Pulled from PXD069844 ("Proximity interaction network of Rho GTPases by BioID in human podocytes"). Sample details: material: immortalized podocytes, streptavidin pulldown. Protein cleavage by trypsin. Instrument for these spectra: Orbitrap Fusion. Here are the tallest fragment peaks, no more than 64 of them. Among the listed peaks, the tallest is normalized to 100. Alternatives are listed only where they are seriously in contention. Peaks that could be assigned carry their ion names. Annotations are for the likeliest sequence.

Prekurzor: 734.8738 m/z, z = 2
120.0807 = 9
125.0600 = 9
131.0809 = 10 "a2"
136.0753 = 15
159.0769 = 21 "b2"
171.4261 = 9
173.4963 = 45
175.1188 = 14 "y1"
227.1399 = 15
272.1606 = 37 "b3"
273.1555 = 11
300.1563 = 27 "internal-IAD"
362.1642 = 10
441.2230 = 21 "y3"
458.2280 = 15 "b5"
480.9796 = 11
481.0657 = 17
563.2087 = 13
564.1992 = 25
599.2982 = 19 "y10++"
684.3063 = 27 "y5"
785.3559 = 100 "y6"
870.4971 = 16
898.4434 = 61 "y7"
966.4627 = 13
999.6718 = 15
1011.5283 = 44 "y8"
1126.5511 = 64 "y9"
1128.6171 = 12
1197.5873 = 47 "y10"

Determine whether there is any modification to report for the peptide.
No modification to report.

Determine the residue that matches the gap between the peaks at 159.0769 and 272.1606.
Gap of 113.0837 observed, consistent with residue mass 113.0841 for leucine or isoleucine (L/I).

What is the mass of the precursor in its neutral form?
Computed: 1467.733 Da. Method: (m/z − 1.00728) × 2.

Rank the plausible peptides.
SAIADLLTNEHER [99%]